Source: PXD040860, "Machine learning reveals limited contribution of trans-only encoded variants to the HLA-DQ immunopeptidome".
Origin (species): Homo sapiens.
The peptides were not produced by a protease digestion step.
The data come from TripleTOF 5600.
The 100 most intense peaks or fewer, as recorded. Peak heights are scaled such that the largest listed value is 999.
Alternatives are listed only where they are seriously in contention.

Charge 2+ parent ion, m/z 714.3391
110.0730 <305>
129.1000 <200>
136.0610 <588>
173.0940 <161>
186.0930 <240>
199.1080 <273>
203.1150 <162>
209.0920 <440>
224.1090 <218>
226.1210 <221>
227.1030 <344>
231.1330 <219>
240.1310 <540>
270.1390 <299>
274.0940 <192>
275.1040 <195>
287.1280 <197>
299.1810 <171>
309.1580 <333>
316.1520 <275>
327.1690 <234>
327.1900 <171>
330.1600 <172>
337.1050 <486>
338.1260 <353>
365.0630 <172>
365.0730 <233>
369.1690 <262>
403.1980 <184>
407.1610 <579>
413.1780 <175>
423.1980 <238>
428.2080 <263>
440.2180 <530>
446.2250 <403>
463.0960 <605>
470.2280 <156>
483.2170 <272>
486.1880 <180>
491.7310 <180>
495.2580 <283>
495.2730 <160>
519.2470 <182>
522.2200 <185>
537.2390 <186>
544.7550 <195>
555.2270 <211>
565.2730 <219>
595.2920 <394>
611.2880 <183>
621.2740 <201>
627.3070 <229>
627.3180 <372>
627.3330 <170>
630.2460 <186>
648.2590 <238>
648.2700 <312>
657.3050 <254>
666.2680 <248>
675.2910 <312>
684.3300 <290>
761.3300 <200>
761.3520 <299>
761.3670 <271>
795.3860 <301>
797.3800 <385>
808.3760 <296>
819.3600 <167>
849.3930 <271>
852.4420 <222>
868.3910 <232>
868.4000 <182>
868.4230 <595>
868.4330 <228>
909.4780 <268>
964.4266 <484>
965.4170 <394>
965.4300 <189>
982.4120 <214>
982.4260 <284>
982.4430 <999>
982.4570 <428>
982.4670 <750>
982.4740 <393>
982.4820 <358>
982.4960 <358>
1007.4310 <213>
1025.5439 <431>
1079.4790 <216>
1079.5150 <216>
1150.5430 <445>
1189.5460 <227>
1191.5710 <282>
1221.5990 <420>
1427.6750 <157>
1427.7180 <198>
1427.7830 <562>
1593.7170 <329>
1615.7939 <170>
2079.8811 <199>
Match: EPEPSGSIANPAAST
Confidence in the match: 99%
Chemical formula: C59H94N16O25
Mass error: +4.2 ppm
Matched intensity: 21%
Bonds covered: 7 of 14
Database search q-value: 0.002
Stretches of unproven order: E1-P2, E3-I8, S14-T15
Peaks accounted for: a2 (199.1080); b2-H2O (209.0920); b2 (227.1030); y5-H2O (428.2080); y5 (446.2250); b5-H2O (522.2200); b7-H2O (666.2680); b8 (797.3800); b9 (868.4000); b10-H2O (964.4266); b10-NH3 (965.4170); b10-H2O iso1 (965.4300); b10 (982.4430); b11 (1079.5150); b12 (1150.5430); b13 (1221.5990); parent (1427.6750)